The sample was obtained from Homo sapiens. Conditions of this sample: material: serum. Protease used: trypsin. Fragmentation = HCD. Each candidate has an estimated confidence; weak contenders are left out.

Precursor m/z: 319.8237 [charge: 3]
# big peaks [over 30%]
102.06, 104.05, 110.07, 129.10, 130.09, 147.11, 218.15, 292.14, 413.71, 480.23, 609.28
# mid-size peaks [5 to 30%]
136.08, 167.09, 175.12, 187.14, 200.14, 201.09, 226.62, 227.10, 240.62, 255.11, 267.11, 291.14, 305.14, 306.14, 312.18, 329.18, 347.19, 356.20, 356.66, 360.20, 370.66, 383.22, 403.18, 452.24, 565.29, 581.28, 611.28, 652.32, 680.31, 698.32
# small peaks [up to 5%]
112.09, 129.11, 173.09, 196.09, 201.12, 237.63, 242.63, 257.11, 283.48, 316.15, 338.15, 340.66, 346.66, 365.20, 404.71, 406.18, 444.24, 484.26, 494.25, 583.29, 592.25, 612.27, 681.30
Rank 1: MDRAHEAK
Match confidence: 99%
Mods: none; Monoisotopic mass: 956.4498 Da; Precursor error: -0.6 ppm; Share of listed intensity explained: 65%; Bond coverage: 7 of 7
Assigned peaks: 102.06 immonium E; 104.05 immonium M; 110.07 immonium H; 112.09 immonium R-NH3; 129.10 y1-H2O; 129.11 immonium R; 130.09 y1-NH3; 147.11 y1; 173.09 int EA-CO; 200.14 y2-H2O; 201.09 int EA; 201.12 y2-NH3; 218.15 y2; 242.63 y4(2+); 267.11 int HE; 306.14 b5(2+); 329.18 y3-H2O; 338.15 int AHE; 347.19 y3; 356.20 y6(2+); 365.20 int RAH; 370.66 b6(2+); 403.18 b3; 404.71 y7-H2O(2+); 406.18 b7(2+); 413.71 y7(2+); 480.23 int DRAH; 484.26 y4; 494.25 int RAHE; 611.28 b5